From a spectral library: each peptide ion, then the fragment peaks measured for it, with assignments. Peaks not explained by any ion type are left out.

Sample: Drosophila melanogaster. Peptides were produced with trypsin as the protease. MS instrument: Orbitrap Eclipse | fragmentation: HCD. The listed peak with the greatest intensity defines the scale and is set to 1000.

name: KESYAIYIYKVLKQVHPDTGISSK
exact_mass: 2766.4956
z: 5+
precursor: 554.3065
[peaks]
185.165 [89] = int. VL-CO
213.159 [83] = int. VL
240.134 [96] = b2-H2O
249.159 [551] = int. IY-CO
258.145 [126] = b2
277.155 [227] = int. IY
292.166 [202] = int. YK
321.177 [199] = y3
402.709 [260] = y8^2
508.240 [227] = b4
546.317 [98] = y15^3
551.282 [115] = a5
561.267 [136] = b5-H2O
579.277 [1000] = b5
592.329 [225] = y6
600.672 [475] = y16^3
638.366 [458] = y17^3
639.838 [562] = y12-H2O^2
648.848 [113] = y12^2
649.349 [137] = y12^2 iso1
692.360 [518] = b6
692.720 [773] = y18^3
696.380 [431] = y13-H2O^2
705.389 [261] = y13^2
707.355 [121] = y7
730.414 [88] = y19^3
754.924 [366] = y14^2
804.408 [693] = y8
818.971 [243] = y15^2
855.423 [117] = b7
900.503 [294] = y16^2
941.467 [178] = y9
1168.590 [80] = y11
1278.667 [194] = y12-H2O
P(correct): 0.99